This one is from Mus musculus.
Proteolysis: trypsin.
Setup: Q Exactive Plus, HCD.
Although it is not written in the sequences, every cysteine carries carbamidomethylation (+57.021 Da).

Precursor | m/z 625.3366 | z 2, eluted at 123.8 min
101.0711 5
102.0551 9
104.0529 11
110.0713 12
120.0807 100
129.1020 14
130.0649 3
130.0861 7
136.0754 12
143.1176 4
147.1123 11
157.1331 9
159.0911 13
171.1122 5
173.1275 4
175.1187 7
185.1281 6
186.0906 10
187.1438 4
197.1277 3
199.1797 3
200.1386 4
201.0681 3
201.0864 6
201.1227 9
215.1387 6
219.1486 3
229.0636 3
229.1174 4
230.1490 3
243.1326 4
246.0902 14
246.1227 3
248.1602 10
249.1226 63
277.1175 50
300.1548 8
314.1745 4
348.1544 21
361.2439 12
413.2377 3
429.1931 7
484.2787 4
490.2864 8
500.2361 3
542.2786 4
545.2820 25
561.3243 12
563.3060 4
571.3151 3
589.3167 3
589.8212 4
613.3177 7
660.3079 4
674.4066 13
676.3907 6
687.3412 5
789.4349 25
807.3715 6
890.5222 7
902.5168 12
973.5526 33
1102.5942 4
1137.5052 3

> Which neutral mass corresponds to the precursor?
Taking the proton mass 1.00728 off the m/z and then multiplying by 2 gives 1248.659 Da.

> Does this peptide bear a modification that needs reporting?
No modification to report.

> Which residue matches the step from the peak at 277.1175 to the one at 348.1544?
Gap 71.0369: alanine (A), residue mass 71.0371.

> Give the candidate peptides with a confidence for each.
FEALDLAELTK
Conf.: secure, 99%
Other contenders: nothing close

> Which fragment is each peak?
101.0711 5 unassigned
102.0551 9 imm E
104.0529 11 unassigned
110.0713 12 unassigned
120.0807 100 imm F
129.1020 14 y1-H2O
130.0649 3 unassigned
130.0861 7 y1-NH3
136.0754 12 unassigned
143.1176 4 unassigned
147.1123 11 y1
157.1331 9 int AL-CO
159.0911 13 unassigned
171.1122 5 unassigned
173.1275 4 unassigned
175.1187 7 unassigned
185.1281 6 int AL
186.0906 10 unassigned
187.1438 4 int LT-CO
197.1277 3 int LT-H2O
199.1797 3 unassigned
200.1386 4 unassigned
201.0681 3 unassigned
201.0864 6 int EA
201.1227 9 int LD-CO
215.1387 6 int LT
219.1486 3 unassigned
229.0636 3 unassigned
229.1174 4 int LD
230.1490 3 y2-H2O
243.1326 4 int EL
246.0902 14 unassigned
246.1227 3 unassigned
248.1602 10 y2
249.1226 63 a2
277.1175 50 b2
300.1548 8 int ALD
314.1745 4 unassigned
348.1544 21 b3
361.2439 12 y3
413.2377 3 int ALDL
429.1931 7 unassigned
484.2787 4 unassigned
490.2864 8 y4
500.2361 3 unassigned
542.2786 4 unassigned
545.2820 25 unassigned
561.3243 12 y5
563.3060 4 unassigned
571.3151 3 unassigned
589.3167 3 unassigned
589.8212 4 unassigned
613.3177 7 unassigned
660.3079 4 unassigned
674.4066 13 y6
676.3907 6 unassigned
687.3412 5 unassigned
789.4349 25 y7
807.3715 6 unassigned
890.5222 7 unassigned
902.5168 12 y8
973.5526 33 y9
1102.5942 4 y10
1137.5052 3 unassigned

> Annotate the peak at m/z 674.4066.
m/z 674.4066: y6, the last 6 residues (LAELTK), charge 1+.

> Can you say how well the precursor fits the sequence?
Compared with the calculated m/z (625.3374), the error amounts to -1.2 ppm.